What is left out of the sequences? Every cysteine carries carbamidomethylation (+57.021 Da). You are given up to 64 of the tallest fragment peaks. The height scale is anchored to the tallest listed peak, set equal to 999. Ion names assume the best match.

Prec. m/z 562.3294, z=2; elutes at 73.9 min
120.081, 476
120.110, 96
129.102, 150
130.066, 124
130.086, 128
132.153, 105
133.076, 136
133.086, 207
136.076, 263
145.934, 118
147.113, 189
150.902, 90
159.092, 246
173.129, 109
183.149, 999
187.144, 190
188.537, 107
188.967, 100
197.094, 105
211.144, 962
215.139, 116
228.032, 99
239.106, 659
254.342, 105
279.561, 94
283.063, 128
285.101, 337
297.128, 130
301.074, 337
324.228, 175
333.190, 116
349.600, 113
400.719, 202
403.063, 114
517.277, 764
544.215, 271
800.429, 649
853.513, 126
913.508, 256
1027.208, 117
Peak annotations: 129.102 (y1-H2O); 130.086 (y1-NH3); 147.113 (y1); 159.092 (imm. W); 183.149 (a2); 211.144 (b2); 324.228 (b3); 333.190 (y2); 400.719 (y7++); 517.277 (y4); 800.429 (y7); 913.508 (y8)
Proposed peptides:
  PILPSVPSWK, probability 99%
Modifications: none; Calculated mass: 1122.6437 Da; Mass error: +0.5 ppm; Share of listed intensity explained: 49%; Protein's organism: Homo sapiens; Observed mass: 1122.644 Da; Residues whose order the peaks leave open: P1-I2, P4-V6, P7-S8

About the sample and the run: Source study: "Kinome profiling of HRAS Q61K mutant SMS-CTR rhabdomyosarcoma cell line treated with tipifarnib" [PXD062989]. The sample comes from Homo sapiens. The sample: strain: SMS-CTR; material: rhabdomyosarcoma cell line; genotype: HRAS Q61K mutant; extract: multiplexed kinase inhibitor bead enrichment. Proteolytic enzyme: trypsin. Mass spectrometer: Q Exactive HF. Fragmentation method: HCD.